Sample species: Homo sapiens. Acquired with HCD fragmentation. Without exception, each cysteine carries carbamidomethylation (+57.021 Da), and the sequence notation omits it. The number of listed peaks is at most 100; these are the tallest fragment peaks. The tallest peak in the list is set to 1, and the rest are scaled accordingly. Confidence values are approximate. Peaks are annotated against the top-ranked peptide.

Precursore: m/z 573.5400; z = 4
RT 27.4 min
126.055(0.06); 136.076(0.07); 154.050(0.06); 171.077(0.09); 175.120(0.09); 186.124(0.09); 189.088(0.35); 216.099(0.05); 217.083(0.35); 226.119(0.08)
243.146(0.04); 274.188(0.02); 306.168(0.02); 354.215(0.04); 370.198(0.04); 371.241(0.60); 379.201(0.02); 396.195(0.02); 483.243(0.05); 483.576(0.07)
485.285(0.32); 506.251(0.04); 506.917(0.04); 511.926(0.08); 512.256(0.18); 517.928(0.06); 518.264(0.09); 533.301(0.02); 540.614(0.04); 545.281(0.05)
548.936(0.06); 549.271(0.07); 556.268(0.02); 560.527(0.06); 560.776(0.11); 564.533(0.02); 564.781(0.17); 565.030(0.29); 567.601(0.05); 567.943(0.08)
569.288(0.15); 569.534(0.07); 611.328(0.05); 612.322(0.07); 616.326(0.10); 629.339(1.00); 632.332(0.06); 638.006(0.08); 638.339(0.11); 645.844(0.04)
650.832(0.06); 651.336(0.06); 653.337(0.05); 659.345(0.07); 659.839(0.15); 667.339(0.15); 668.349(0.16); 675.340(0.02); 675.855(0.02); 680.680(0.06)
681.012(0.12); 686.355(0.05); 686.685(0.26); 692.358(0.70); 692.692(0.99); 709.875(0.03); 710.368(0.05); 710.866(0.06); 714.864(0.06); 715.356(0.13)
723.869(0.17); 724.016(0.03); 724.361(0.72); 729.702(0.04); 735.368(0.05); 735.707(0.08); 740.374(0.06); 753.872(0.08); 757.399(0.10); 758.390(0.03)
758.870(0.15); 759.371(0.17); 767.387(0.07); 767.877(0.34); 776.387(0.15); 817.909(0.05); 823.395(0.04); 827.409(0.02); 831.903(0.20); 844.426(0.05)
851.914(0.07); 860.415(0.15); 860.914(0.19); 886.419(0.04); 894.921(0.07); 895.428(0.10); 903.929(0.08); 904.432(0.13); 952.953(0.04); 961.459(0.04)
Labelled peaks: y1 = 175.120 | y2 = 274.188 | y3 = 371.241 | y3^2+ = 186.124 | y4 = 485.285 | y4^2+ = 243.146 | y6 = 629.339 | y7 = 757.399 | y7^2+ = 379.201 | y8 = 844.426 | y12^2+ = 651.336 | y17^3+ = 638.006 | y18^3+ = 692.358 | y19^3+ = 735.368 | b2 = 217.083 | b9^2+ = 545.281 | b11^2+ = 667.339 | b12^2+ = 724.361 | b12^3+ = 483.243 | b13^2+ = 767.877 | b13^3+ = 512.256 | b14^2+ = 831.903 | b15^2+ = 860.415 | b16^2+ = 903.929 | y3-NH3 = 354.215 | y6-H2O = 611.328 | y6-H2O^2+ = 306.168 | y7-NH3 = 740.374 | y7-H2O^2+ = 370.198 | y8-NH3 = 827.409 | b12-H2O^2+ = 715.356 | b13-H2O^2+ = 758.870 | b14-NH3^2+ = 823.395 | b16-H2O^2+ = 894.921 | b16-NH3^2+ = 895.428 | a2 = 189.088 | precursor-NH3^4+ = 569.288 | int(SQ) = 216.099 | immonium Y = 136.076 | b12^3+ iso1 = 483.576 | precursor-NH3^4+ iso1 = 569.534 | y17^3+ iso1 = 638.339 | y18^3+ iso1 = 692.692 | y19^3+ iso1 = 735.707 | b13-H2O^2+ iso1 = 759.371 | b15^2+ iso1 = 860.914 | b16^2+ iso1 = 904.432
ID: SEYSRPNRVPFNSQGSNPVR - firm
Chemical formula: C97H151N33O32 | Backbone bonds with an ion: 14 of 19 | Protein: WD repeat-containing protein 20 (WDR20, Q8TBZ3) | Species: Homo sapiens